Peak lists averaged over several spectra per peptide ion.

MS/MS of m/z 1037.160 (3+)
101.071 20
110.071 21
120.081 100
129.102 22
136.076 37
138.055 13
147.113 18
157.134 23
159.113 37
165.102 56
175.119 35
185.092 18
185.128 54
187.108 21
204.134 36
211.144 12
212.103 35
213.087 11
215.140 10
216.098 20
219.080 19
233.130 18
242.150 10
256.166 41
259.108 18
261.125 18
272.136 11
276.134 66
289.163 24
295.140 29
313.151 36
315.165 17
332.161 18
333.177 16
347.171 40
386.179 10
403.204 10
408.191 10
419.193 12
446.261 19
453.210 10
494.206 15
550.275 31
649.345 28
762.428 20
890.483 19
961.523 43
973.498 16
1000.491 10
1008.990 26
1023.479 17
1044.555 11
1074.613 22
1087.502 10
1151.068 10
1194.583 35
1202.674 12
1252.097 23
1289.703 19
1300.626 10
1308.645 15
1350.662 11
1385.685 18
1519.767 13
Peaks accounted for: {"175.12": "y(1)", "289.16": "y(2)", "403.20": "y(3)", "550.28": "y(4)", "649.35": "y(5)", "762.43": "y(6)", "890.48": "y(7)", "961.52": "y(8)", "1074.61": "y(9)", "1202.67": "y(10)", "1289.70": "y(11)", "1008.99": "y(17)²⁺", "1151.07": "y(20)²⁺", "1194.58": "y(21)²⁺", "1252.10": "y(22)²⁺", "1308.65": "y(23)²⁺", "276.13": "b(2)", "347.17": "b(3)", "494.21": "b(4)", "272.14": "y(2)-NH3", "386.18": "y(3)-NH3", "1000.49": "y(17)-NH3²⁺", "259.11": "b(2)-NH3", "157.13": "int LA-CO", "185.09": "int PS", "185.13": "int LA", "211.14": "int IP", "216.10": "int SQ", "219.08": "int AM(ox)", "233.13": "int M(ox)I-CO", "242.15": "int QL", "261.13": "int M(ox)I", "295.14": "int PSQ-H2O", "313.15": "int PSQ", "332.16": "int AM(ox)I", "101.07": "immonium Q", "120.08": "immonium F", "136.08": "immonium Y"}
Best candidate: FQAM(ox)IDSGNIPSQYTESQLAQLVFNNR, carrying a sodium ion in place of a proton (+21.982 Da) at an undetermined site (confident, 99%)
Source protein: Peptide transporter CstA (cstA, P15078) | Residues: 617-643

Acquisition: This one is from Escherichia coli. MS2 fragmentation method: HCD.